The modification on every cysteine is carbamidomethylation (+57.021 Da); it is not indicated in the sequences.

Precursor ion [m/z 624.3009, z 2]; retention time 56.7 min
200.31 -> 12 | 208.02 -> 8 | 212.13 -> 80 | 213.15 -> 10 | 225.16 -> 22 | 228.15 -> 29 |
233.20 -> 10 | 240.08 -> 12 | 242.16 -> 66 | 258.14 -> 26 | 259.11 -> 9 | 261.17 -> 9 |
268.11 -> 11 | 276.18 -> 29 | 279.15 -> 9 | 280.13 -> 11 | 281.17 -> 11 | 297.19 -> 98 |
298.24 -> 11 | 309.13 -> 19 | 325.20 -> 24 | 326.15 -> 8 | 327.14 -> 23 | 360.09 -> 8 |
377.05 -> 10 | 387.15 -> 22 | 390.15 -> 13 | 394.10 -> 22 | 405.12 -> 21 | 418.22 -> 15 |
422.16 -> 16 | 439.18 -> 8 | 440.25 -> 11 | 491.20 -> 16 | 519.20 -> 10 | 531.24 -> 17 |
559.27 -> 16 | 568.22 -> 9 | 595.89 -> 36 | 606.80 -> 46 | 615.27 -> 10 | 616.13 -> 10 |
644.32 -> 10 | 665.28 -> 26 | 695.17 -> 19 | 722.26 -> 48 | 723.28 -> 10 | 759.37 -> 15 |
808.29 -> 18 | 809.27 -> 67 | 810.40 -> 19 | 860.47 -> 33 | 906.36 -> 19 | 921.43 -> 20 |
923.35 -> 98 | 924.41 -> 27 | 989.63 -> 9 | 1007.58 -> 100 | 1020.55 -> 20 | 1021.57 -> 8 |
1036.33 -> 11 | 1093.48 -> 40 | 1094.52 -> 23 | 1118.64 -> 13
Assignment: GPGLNSGPYEEK (confidence 0.99)
Modifications: none
Chemical formula: C54H82N14O20
Error: +3.4 ppm
Backbone bonds with an ion: 10 of 11
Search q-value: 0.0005
Protein: Isochorismatase (dhbB, P45743)
Position in protein: 96-107
Protein's organism: Bacillus subtilis
Termini: one end was not made by the enzyme
Order not shown by the fragments: E11-K12
Identified fragments: 212.13 b3 | 258.14 y2-H2O | 276.18 y2 | 297.19 a4 | 325.20 b4 | 387.15 y3-H2O | 405.12 y3 | 422.16 b5-NH3 | 439.18 b5 | 568.22 y4 | 595.89 y11^2+ | 615.27 prec-H2O^2+ | 665.28 y5 | 722.26 y6 | 723.28 y6 M+1 | 809.27 y7 | 810.40 y7 M+1 | 906.36 y8-NH3 | 923.35 y8 | 924.41 y8 M+1 | 1036.33 y9 | 1093.48 y10 | 1094.52 y10 M+1

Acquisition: The sample comes from Bacillus subtilis subsp. subtilis NCIB 3610 = ATCC 6051 = DSM 10. Sample conditions: strain: NCIB 3610; material: pellicle biofilm cells; time: 32 h. Protein digestion was performed with trypsin. Fragment ions were generated by HCD. Fragment m/z values are accurate only to about 0.5.